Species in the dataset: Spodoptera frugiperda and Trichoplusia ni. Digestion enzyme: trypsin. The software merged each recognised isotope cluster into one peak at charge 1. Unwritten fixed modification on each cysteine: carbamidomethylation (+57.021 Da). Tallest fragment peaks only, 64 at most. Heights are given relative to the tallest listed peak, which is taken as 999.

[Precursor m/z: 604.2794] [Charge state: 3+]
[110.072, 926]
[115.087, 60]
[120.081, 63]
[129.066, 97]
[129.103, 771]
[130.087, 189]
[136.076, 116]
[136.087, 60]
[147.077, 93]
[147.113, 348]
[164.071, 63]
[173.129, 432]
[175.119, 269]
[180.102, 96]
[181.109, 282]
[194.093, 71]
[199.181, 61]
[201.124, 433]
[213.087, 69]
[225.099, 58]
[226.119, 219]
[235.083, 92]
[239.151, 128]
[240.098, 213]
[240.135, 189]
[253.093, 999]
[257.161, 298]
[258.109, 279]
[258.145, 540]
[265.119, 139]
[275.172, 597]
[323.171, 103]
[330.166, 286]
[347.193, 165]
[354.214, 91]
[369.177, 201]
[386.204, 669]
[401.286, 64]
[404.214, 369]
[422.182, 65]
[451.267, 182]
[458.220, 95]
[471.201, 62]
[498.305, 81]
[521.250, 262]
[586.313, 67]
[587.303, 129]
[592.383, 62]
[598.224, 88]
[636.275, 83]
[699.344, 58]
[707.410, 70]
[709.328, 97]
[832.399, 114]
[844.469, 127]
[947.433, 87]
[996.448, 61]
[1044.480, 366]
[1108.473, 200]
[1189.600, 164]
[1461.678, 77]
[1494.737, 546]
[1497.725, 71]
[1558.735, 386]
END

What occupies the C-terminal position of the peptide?
Arginine [R].

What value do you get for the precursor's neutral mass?
The m/z less the proton mass (1.00728), all multiplied by 3, is 1809.816 Da.

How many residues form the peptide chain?
15 residues.

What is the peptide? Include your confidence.
HDPPQKPDM(ox)LDVSCR, probability 0.99

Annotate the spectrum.
110.072,imm(H)
175.119,y1
225.099,a2
235.083,b2-H2O
253.093,b2
323.171,internal-PPQ
354.214,internal-PQK
422.182,y3
451.267,internal-PPQK
458.220,b8²⁺
521.250,y4
636.275,y5
832.399,y7-CH4SO
1044.480,y9-CH4SO
1108.473,y9
1461.678,y12
1494.737,y13-CH4SO
1558.735,y13

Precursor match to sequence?
With a calculated m/z of 604.2785, the error comes to +1.4 ppm.